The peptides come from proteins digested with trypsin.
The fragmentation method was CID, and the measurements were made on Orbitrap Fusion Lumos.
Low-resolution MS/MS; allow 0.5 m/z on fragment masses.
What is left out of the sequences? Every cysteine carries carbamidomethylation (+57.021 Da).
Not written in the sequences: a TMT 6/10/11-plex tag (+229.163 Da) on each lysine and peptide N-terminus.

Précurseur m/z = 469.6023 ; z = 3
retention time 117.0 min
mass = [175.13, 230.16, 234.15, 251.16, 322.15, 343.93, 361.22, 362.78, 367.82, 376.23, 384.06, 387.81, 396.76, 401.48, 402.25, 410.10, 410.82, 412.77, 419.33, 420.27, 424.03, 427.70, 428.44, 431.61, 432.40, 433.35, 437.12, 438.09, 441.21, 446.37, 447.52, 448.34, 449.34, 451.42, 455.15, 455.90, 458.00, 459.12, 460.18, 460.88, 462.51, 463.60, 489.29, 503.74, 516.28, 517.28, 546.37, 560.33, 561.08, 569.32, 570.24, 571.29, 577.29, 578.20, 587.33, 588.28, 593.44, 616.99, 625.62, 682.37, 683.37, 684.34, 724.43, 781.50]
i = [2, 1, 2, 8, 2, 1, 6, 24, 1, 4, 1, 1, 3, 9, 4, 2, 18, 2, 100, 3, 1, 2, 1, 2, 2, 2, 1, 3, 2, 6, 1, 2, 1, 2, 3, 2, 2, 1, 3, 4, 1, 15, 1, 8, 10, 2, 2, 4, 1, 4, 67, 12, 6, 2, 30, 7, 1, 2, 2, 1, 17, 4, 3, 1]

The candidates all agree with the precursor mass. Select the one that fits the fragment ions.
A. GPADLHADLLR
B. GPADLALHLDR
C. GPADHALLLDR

Option A. Tally of matched b and y ions: 17 for A, 10 for B and 9 for C.

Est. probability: 99%
What each peak is:
- 362.78: y6 2+
- 410.82: b6 2+
- 419.33: y7 2+
- 446.37: b7 2+
- 463.60: precursor-H2O 3+
- 516.28: y4
- 517.28: y4 M+1
- 560.33: b9 2+
- 569.32: y5-H2O
- 570.24: b4
- 571.29: b4 M+1
- 587.33: y5
- 588.28: y5 M+1
- 616.99: b10 2+
- 683.37: b5
- 684.34: b5 M+1
- 724.43: y6